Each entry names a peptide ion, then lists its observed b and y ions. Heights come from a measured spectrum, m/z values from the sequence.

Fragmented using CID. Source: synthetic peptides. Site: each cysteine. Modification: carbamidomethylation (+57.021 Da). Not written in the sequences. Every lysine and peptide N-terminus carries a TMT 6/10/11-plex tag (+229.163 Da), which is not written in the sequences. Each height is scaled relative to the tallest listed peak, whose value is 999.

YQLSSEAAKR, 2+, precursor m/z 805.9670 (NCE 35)
393.234	580 "b1"
402.250	32 "y5^2"
445.766	32 "y6^2"
521.292	967 "b2"
532.377	483 "y2"
545.825	97 "y8^2"
603.414	161 "y3"
609.854	193 "y9^2"
634.376	580 "b3"
674.451	999 "y4"
718.911	806 "b9^2"
721.408	483 "b4"
808.440	97 "b5"
890.526	387 "y6"
937.483	709 "b6"
977.558	967 "y7"
1008.520	226 "b7"
1079.557	193 "b8"
1090.642	709 "y8"
1218.700	516 "y9"
1436.815	516 "b9"

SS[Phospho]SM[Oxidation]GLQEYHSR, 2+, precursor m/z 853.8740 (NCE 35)
262.151	60 "y2"
317.202	90 "b1"
399.210	240 "y3"
466.733	120 "y7^2"
484.201	190 "b2"
495.244	50 "y8^2"
562.273	999 "y4"
568.761	120 "y9^2"
571.233	110 "b3"
612.277	90 "y10^2"
691.316	509 "y5"
695.776	90 "y11^2"
718.268	330 "b4"
723.302	150 "b10^2"
766.818	370 "b11^2"
775.289	889 "b5"
819.374	719 "y6"
888.374	230 "b6"
932.458	150 "y7"
989.480	509 "y8"
1016.432	180 "b7"
1136.515	110 "y9"
1145.475	519 "b8"
1223.547	719 "y10"
1308.538	220 "b9"
1390.546	50 "y11"
1445.597	160 "b10"
1532.629	60 "b11"

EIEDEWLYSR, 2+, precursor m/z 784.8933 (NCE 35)
262.151	10 "y2"
359.213	210 "b1"
425.214	40 "y3"
472.297	100 "b2"
538.298	50 "y4"
601.339	170 "b3"
716.366	999 "b4"
724.378	430 "y5"
845.409	470 "b5"
853.420	909 "y6"
968.447	180 "y7"
1031.488	290 "b6"
1097.490	140 "y8"
1144.572	260 "b7"
1210.574	230 "y9"
1307.636	80 "b8"
1394.668	60 "b9"

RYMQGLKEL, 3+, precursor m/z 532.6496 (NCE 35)
193.639	20 "b1^2"
261.145	20 "y2"
275.171	20 "b2^2"
340.691	30 "b3^2"
386.271	30 "b1"
404.720	70 "b4^2"
433.231	70 "b5^2"
458.787	50 "y6^2"
489.773	999 "b6^2"
524.307	60 "y7^2"
618.402	170 "y3"
668.402	40 "b7^2"
680.375	30 "b3"
731.486	40 "y4"
732.924	30 "b8^2"
788.508	100 "y5"
808.434	10 "b4"
865.455	10 "b5"
916.567	10 "y6"
978.539	20 "b6"

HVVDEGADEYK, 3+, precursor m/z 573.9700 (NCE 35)
340.700	70 "b4^2"
367.229	10 "b1"
376.276	559 "y1"
392.208	50 "y4^2"
405.221	80 "b5^2"
433.732	330 "b6^2"
456.237	10 "y6^2"
466.298	30 "b2"
469.251	360 "b7^2"
520.759	30 "y7^2"
526.764	749 "b8^2"
539.339	639 "y2"
565.366	80 "b3"
591.285	999 "b9^2"
627.806	10 "y9^2"
668.382	190 "y3"
672.817	519 "b10^2"
680.393	60 "b4"
783.409	190 "y4"
809.435	40 "b5"
854.446	20 "y5"
866.457	30 "b6"
911.467	20 "y6"
937.494	80 "b7"
1052.521	30 "b8"
1181.564	10 "b9"

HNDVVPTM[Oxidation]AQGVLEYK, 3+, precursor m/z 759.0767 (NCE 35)
298.653	15 "b3^2"
348.187	15 "b4^2"
367.229	15 "b1"
376.276	500 "y1"
397.722	30 "b5^2"
446.248	15 "b6^2"
481.272	15 "b2"
533.311	45 "y7^2"
539.339	787 "y2"
568.829	45 "y8^2"
570.289	91 "b8^2"
596.299	45 "b3"
605.808	106 "b9^2"
642.347	61 "y9^2"
668.382	696 "y3"
669.837	666 "b10^2"
692.871	76 "y10^2"
695.367	106 "b4"
698.348	560 "b11^2"
741.397	575 "y11^2"
747.882	484 "b12^2"
781.466	908 "y4"
790.931	91 "y12^2"
794.436	999 "b5"
804.424	999 "b13^2"
840.466	30 "y13^2"
868.946	863 "b14^2"
880.534	106 "y5"
891.489	15 "b6"
897.979	30 "y14^2"
937.556	318 "y6"
950.477	787 "b15^2"
992.536	61 "b7"
1065.614	61 "y7"
1136.651	61 "y8"
1139.572	61 "b8"
1210.609	45 "b9"
1481.787	15 "y11"

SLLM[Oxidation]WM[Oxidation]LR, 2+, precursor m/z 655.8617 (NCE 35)
317.202	500 "b1"
430.286	500 "b2"
543.370	999 "b3"
690.406	999 "b4"
876.485	500 "b5"
881.437	500 "y6"
1023.521	500 "b6"
1136.604	500 "b7"

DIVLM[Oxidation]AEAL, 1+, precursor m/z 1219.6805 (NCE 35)
345.197	30 "b1"
458.281	100 "b2"
557.350	240 "b3"
670.434	300 "b4"
817.469	270 "b5"
875.491	10 "y8"
888.506	280 "b6"
1017.549	749 "b7"
1088.586	999 "b8"